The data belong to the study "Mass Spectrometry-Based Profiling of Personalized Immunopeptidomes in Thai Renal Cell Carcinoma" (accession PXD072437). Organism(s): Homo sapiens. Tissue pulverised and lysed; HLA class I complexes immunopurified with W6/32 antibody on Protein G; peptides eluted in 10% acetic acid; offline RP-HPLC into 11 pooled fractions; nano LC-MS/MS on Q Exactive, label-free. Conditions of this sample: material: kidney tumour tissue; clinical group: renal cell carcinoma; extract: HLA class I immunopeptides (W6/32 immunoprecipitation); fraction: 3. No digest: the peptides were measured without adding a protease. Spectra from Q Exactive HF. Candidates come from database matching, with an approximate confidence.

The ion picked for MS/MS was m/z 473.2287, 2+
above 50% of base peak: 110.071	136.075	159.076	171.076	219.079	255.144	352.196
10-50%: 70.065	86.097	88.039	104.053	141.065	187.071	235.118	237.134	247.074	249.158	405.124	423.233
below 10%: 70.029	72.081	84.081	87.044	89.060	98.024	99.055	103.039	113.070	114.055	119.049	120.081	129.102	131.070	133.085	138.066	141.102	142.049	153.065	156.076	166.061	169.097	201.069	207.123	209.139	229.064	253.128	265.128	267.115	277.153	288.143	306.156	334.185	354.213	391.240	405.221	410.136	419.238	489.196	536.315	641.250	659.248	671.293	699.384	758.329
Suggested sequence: DMYLAPHV
Probability: 0.99
Elemental formula: C43H64N10O12S
Theoretical neutral mass: 944.4426 Da
Mass error: +0.3 ppm
Matched intensity: 65%
Bond coverage: 5 of 7
Protein match: COP9 signalosome complex subunit 1 (GPS1, Q13098)
Protein's organism: Homo sapiens
Stretches of unproven order: D1-M2, H7-V8
Annotation: 70.065 -> immonium P | 72.081 -> immonium V | 86.097 -> immonium L/I | 88.039 -> a1 | 104.053 -> immonium M | 110.071 -> immonium H | 136.075 -> immonium Y | 141.102 -> internal-AP-CO | 169.097 -> internal-AP | 207.123 -> internal-PH-CO | 219.079 -> a2 | 229.064 -> b2-H2O | 235.118 -> internal-PH | 237.134 -> y2-H2O | 247.074 -> b2 | 249.158 -> internal-YL-CO | 255.144 -> y2 | 277.153 -> internal-YL | 306.156 -> internal-APH | 334.185 -> y3-H2O | 352.196 -> y3 | 405.221 -> y4-H2O | 410.136 -> b3 | 419.238 -> internal-LAPH | 423.233 -> y4 | 536.315 -> y5 | 699.384 -> y6